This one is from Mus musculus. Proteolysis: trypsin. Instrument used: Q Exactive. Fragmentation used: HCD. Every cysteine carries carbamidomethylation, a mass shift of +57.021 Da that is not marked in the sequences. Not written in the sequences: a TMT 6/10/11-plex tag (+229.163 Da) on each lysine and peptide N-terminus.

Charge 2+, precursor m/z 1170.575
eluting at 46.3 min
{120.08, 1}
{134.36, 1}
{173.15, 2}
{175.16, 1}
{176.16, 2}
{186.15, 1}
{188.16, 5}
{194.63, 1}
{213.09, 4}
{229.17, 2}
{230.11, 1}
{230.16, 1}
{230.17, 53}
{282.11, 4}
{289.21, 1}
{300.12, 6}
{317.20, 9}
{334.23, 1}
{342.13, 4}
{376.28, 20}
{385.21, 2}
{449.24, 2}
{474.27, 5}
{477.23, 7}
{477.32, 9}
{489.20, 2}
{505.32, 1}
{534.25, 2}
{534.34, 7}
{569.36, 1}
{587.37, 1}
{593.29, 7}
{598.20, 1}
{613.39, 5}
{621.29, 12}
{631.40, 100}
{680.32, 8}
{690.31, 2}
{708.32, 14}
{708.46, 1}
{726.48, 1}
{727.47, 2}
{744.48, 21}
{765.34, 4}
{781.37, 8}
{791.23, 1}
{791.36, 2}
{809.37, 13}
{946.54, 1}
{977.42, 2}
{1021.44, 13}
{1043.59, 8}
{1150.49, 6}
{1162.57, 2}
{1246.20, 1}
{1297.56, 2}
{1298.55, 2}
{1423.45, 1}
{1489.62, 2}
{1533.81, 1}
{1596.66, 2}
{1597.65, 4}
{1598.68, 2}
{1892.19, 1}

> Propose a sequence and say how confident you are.
- SCGSSTPDEFPSDIPGTK: almost certain, 99%

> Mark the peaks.
376.28: y1
477.32: y2
534.34: y3
631.40: y4
744.48: y5
946.54: y7
1043.59: y8
317.20: b1
477.23: b2
534.25: b3
621.29: b4
708.32: b5
809.37: b6
1021.44: b8
1150.49: b9
1297.56: b10
1596.66: b13
613.39: y4-H2O
726.48: y5-H2O
690.31: b5-H2O
791.36: b6-H2O
289.21: a1
449.24: a2
593.29: a4
680.32: a5
781.37: a6
213.09: internal PD
282.11: internal PSD-H2O
300.12: internal PSD
342.13: internal PDE
489.20: internal PDEF
120.08: Imm-F
230.17: whole tag

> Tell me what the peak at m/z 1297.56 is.
The ion b10 gives the peak at m/z 1297.56; it corresponds to the first 10 residues (SCGSSTPDEF), charge 1+.

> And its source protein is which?
Eukaryotic translation initiation factor 2 subunit 3, Y-linked (Eif2s3y, Q9Z0N2), residues 104 to 121.

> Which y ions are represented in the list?
y1, y2, y3, y4, y5, y7 and y8.